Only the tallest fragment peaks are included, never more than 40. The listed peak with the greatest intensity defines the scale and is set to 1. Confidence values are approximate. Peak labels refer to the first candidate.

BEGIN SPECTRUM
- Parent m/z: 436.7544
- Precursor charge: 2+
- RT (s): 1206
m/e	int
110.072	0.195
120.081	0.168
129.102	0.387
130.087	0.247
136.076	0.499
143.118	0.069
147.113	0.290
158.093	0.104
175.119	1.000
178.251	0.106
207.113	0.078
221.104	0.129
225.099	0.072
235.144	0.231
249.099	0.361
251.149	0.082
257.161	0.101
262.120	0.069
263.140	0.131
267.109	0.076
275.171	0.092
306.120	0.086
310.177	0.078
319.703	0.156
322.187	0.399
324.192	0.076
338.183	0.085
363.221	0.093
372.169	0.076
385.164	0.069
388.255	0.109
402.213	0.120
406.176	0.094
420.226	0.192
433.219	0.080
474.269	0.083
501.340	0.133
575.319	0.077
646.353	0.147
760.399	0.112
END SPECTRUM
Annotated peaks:
m/z 147.113: y1 +K
m/z 275.171: y3 +GA
m/z 388.255: y4 +L
m/z 501.340: y5 +L
m/z 319.703: y6(2+) +H
m/z 363.221: y7(2+) +S
m/z 372.169: b3 +FSH
m/z 129.102: y1-18
m/z 130.087: y1-17
m/z 257.161: y3-18
m/z 207.113: a2
m/z 338.183: int(SHL)
m/z 110.072: immonium H
m/z 120.081: immonium F
Call: FSHLLGAK
Confidence in the match: high, 99%
Alternatives: none close
Mods: none
Backbone bonds with an ion: 6 of 7
Measured neutral mass: 871.494 Da

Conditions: The origin of the sample is Moorella thermoacetica ATCC 39073. Proteins extracted with 1% SDS and 8 M urea, sonicated, trypsin digested, C18 spin column cleanup; EASY-nano-LC 1200 coupled to Orbitrap Fusion Lumos, DDA, label-free. Recorded for this sample: strain: ATCC 39073. Proteolysis was carried out with trypsin. Data were collected with HCD fragmentation on Orbitrap Fusion Lumos.